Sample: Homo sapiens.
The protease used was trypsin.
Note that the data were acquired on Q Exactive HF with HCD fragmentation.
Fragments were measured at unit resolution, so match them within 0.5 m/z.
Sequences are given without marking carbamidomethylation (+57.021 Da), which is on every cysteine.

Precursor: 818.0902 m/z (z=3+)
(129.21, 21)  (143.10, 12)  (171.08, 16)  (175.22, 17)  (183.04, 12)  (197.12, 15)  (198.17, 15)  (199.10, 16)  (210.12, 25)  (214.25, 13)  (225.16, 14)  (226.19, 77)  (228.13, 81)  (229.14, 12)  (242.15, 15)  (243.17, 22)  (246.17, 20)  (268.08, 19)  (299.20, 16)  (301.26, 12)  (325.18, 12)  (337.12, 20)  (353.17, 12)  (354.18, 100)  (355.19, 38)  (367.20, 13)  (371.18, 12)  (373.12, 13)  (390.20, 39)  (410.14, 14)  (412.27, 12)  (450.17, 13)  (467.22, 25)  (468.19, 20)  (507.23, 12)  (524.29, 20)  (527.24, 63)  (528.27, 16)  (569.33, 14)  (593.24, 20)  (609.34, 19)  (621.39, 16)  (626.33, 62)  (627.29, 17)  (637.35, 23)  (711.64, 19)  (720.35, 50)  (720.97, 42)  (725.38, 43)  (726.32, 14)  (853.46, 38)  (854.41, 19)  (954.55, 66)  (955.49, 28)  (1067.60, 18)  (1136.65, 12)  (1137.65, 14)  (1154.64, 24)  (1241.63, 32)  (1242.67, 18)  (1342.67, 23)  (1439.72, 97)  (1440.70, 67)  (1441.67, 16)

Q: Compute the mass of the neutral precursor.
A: By the relation M = (m/z − 1.00728) × 3, M is 2451.249 Da.

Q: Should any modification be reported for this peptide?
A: No modification to report.

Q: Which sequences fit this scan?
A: ASSMPQQIGIPTSSLTQVVHSAGR
Reliability: 99%

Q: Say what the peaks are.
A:
175.22	y1
228.13	b3-H2O
246.17	b3
390.20	y4
527.24	y5
528.27	y5+i
609.34	y6-NH3
621.39	y12^2
626.33	y6
627.29	y6+i
720.35	y14^2
725.38	y7
726.32	y7+i
853.46	y8
854.41	y8+i
954.55	y9
955.49	y9+i
1067.60	y10
1136.65	y11-H2O
1137.65	y11-NH3
1154.64	y11
1241.63	y12
1242.67	y12+i
1342.67	y13
1439.72	y14
1440.70	y14+i

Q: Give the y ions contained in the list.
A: y1, y4, y5, y6, y7, y8, y9, y10, y11, y12, y13 and y14.

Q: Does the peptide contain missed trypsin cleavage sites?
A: Zero.

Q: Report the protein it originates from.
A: Serine/threonine-protein kinase WNK1 (WNK1, Q9H4A3), residues 1233 to 1256.